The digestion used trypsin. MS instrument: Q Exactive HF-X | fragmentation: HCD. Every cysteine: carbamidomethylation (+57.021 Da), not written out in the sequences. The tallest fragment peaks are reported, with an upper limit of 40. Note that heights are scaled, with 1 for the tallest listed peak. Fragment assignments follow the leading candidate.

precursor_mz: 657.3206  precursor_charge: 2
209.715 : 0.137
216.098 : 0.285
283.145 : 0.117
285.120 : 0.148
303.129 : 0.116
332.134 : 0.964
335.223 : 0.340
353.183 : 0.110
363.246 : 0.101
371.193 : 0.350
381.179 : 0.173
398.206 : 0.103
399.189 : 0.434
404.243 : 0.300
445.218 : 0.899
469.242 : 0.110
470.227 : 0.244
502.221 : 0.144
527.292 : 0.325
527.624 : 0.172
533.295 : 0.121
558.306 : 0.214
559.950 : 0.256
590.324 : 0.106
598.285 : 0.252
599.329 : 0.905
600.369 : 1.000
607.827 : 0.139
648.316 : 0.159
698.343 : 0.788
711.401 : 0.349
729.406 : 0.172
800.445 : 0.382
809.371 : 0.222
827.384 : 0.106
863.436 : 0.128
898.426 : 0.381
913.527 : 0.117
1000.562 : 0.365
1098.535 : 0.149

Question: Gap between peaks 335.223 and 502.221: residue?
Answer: Delta = 166.998; match: serine (S) with phosphorylation (residue mass 166.998).

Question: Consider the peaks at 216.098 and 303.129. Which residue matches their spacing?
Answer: Gap: 87.031 | Match: serine (S) | Residue mass: 87.032

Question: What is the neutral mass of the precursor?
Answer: A neutral mass of 1312.627 Da follows from (m/z − 1.00728) × 2.

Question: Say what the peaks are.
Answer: {"216.098": "b2", "285.120": "b3-H2O", "303.129": "b3", "335.223": "y3", "398.206": "b4-H2O", "399.189": "b4-NH3", "404.243": "y4-H3PO4", "469.242": "b5-H2O", "470.227": "b5-NH3", "502.221": "y4", "598.285": "b6-H2O", "600.369": "y6-H3PO4", "648.316": "precursor-H2O++", "698.343": "y6", "729.406": "y7-H3PO4", "800.445": "y8-H3PO4", "809.371": "y7-H2O", "827.384": "y7", "898.426": "y8", "913.527": "y9-H3PO4", "1000.562": "y10-H3PO4", "1098.535": "y10"}

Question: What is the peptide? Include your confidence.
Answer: QSSLAEPVS[Phospho]PSK[Label:2H(4)] [95%]

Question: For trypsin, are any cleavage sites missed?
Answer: No site was missed.

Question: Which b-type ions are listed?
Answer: b2 and b3.

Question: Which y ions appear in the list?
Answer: y3, y4, y6, y7, y8 and y10.

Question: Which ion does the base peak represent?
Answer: The signal at m/z 600.369 is annotated y6-H3PO4: the last 6 residues (PVSPSK), charge 1+ after loss of phosphoric acid.